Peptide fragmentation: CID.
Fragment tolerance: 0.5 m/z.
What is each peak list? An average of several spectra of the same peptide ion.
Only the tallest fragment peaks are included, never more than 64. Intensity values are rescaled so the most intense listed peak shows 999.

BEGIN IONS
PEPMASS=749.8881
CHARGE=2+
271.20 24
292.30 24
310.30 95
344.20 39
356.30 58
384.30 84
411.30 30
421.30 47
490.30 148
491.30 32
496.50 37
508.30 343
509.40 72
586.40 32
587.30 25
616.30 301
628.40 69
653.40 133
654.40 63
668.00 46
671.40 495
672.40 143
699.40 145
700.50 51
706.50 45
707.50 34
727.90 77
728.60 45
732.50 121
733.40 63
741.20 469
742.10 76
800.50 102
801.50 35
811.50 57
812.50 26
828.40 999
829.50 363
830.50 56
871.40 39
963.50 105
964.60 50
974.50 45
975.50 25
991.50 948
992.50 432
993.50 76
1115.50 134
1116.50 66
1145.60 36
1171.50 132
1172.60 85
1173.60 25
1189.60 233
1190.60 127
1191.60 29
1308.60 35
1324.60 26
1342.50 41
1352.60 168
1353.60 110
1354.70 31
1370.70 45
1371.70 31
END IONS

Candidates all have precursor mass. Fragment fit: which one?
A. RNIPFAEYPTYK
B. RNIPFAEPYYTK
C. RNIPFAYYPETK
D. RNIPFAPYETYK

A, i.e. RNIPFAEYPTYK. Number of matched b and y ions: 17 for A, 13 for B, 11 for C and 14 for D.

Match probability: 99%
Labelled peaks:
- 271.20: b2
- 310.30: y2
- 356.30: a3
- 384.30: b3
- 411.30: y3
- 490.30: y4-18
- 508.30: y4
- 509.40: y4+i
- 628.40: b5
- 653.40: y5-18
- 671.40: y5
- 672.40: y5+i
- 699.40: b6
- 700.50: b6+i
- 741.20: prec-18^2
- 800.50: y6
- 801.50: y6+i
- 811.50: b7-17
- 812.50: b7-17+i
- 828.40: b7
- 829.50: b7+i
- 871.40: y7
- 963.50: a8
- 974.50: b8-17
- 975.50: b8-17+i
- 991.50: b8
- 992.50: b8+i
- 1115.50: y9
- 1116.50: y9+i
- 1171.50: b10-18
- 1189.60: b10
- 1190.60: b10+i
- 1352.60: b11
- 1353.60: b11+i